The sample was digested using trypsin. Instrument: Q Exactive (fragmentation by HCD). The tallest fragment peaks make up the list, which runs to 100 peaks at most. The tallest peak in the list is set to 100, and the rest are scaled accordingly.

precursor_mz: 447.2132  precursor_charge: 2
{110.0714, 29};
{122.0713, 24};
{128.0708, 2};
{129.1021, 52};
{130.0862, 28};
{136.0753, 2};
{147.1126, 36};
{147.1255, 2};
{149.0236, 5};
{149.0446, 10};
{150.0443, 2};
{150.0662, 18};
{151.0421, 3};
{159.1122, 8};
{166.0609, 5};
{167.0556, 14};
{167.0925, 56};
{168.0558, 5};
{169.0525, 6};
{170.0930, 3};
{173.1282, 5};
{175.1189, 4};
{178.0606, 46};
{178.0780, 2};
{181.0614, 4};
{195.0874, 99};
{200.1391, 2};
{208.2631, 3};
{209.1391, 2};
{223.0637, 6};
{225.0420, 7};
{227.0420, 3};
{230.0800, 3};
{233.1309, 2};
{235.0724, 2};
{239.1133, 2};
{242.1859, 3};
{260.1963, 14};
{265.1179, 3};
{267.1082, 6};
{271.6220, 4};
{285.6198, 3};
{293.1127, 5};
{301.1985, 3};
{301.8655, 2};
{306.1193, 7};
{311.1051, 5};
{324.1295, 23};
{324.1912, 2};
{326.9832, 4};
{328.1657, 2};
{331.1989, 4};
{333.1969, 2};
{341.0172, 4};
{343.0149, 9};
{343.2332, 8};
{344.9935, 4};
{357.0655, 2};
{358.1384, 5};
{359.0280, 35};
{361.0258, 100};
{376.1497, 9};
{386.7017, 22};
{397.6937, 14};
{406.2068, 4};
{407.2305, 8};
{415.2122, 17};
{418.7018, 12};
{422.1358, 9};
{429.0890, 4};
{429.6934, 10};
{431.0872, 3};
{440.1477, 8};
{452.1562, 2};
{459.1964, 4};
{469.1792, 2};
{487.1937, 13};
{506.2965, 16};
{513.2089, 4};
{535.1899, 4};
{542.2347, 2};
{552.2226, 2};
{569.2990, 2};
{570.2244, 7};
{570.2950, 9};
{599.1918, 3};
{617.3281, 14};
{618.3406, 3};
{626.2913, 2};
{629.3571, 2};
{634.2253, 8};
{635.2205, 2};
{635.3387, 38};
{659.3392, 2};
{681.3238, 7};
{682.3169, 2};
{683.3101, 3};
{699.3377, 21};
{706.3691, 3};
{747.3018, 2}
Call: GHEYM(+15.99)LK, probability 99%
Elemental formula: C39H60N10O12S; Monoisotopic mass: 892.4113 Da; Error: +0.6 ppm; Intensity explained: 52%; Backbone bonds with an ion: 6 of 6
Fragment annotation:
147.1126,y1
260.1963,y2
407.2305,y3
570.2950,y4
699.3377,y5
418.7018,y6++
195.0874,b2
324.1295,b3
487.1937,b4
634.2253,b5
129.1021,y1-H2O
130.0862,y1-NH3
242.1859,y2-H2O
343.2332,y3-CH4SO
506.2965,y4-CH4SO
635.3387,y5-CH4SO
681.3238,y5-H2O
682.3169,y5-NH3
386.7017,y6-CH4SO++
306.1193,b3-H2O
469.1792,b4-H2O
683.3101,b6-CH4SO
167.0925,a2
459.1964,a4
415.2122,prec-CH4SO++
422.1358,int(EYM(+15.99)-H2O)
440.1477,int(EYM(+15.99))
110.0714,imm(H)
136.0753,imm(Y)